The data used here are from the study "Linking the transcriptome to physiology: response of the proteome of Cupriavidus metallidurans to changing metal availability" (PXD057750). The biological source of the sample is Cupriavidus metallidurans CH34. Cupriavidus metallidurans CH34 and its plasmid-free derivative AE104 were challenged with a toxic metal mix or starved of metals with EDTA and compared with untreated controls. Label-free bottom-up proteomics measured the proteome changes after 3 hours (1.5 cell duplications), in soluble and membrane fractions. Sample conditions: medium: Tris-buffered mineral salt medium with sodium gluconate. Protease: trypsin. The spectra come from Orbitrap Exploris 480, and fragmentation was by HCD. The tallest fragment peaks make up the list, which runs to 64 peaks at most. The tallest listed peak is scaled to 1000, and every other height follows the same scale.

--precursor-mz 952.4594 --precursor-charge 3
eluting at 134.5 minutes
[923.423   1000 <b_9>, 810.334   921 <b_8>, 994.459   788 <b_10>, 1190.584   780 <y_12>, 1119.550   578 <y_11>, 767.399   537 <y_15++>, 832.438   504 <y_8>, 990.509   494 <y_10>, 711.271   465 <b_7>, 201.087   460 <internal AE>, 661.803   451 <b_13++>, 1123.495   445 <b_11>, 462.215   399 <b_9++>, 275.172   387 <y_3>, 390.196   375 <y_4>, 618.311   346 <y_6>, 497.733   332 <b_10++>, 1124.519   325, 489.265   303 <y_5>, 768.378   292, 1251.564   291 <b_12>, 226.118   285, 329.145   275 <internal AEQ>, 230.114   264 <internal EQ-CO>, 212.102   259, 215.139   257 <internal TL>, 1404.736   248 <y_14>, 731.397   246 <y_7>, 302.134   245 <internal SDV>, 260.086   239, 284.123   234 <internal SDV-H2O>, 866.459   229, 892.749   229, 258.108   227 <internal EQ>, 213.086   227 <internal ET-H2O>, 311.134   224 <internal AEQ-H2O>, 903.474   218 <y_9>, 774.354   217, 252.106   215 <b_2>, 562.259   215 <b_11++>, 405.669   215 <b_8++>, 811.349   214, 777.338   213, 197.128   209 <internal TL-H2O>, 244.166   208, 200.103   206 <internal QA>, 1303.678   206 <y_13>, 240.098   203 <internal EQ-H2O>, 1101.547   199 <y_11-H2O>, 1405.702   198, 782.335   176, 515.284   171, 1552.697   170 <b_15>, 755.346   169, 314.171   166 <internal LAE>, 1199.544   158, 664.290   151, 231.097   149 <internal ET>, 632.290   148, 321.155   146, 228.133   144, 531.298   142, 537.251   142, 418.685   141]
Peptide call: HNADASDVLAEQAETLAESATIEVDGAK
Posterior probability: 99%
Modified residues: none
Chemical formula: C118H191N33O49
Monoisotopic mass: 2854.3468 Da
Matched intensity: 76%
Bond coverage: 20 of 27
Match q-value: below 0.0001
Protein match: DUF2863 family protein (Rmet_2494, Q1LKF5)
Location: 68-95
Species: Cupriavidus metallidurans
Precursor neutral mass: 2854.356 Da
Order not fixed by the main ion series: H1-N2, A3-D7, G26-K28